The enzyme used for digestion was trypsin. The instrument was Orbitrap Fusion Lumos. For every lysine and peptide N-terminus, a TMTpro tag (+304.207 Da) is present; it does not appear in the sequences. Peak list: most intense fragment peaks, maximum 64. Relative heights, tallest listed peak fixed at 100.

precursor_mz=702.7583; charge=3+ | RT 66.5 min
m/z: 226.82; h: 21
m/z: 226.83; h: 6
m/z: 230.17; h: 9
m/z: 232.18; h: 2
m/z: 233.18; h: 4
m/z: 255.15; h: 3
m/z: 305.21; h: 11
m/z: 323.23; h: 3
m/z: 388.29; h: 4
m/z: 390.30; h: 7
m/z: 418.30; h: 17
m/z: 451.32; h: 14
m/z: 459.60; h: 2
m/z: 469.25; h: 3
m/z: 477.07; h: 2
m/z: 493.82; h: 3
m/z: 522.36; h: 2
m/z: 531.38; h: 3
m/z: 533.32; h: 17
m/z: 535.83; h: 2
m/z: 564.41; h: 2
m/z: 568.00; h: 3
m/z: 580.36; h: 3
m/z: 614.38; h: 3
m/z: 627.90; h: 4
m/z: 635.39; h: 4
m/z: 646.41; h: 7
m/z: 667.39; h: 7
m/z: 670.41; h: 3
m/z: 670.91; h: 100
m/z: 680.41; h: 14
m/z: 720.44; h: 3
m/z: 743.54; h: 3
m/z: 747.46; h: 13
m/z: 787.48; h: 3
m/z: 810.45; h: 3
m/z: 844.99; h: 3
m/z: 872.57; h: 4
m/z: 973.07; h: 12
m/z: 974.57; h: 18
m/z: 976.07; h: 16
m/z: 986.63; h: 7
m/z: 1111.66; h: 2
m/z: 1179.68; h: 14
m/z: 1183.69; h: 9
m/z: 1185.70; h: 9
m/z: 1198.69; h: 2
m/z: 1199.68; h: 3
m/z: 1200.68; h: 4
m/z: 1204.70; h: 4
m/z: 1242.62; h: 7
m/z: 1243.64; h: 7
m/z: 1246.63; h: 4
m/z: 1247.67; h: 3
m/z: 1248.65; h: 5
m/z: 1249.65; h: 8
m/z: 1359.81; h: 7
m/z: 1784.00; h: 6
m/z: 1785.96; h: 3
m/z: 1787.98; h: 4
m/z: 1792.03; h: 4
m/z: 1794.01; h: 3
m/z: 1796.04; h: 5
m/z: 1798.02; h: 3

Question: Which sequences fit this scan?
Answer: LDLTPYKSEK
Probability correct: 99%
Alternative assignments: nothing close

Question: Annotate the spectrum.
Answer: {"451.32": "y1", "580.36": "y2", "667.39": "y3", "1359.81": "y6", "680.41": "y6^2", "787.48": "y8^2", "844.99": "y9^2", "418.30": "b1", "533.32": "b2", "646.41": "b3", "747.46": "b4", "720.44": "b7^2", "390.30": "a1", "305.21": "intact tag"}

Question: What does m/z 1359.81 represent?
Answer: The peak at m/z 1359.81 is the ion y6, which here means the last 6 residues (PYKSEK), charge 1+.

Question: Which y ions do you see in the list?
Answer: y1, y2, y3, y6, y8 and y9.

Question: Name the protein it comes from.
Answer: Outer membrane receptor for transport of vitamin B12, E colicins, and bacteriophage BF23 (btuB, Q6MHH3), residues 311 to 320.

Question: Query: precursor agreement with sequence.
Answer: We calculate m/z 702.7591, so the error is -1.1 ppm.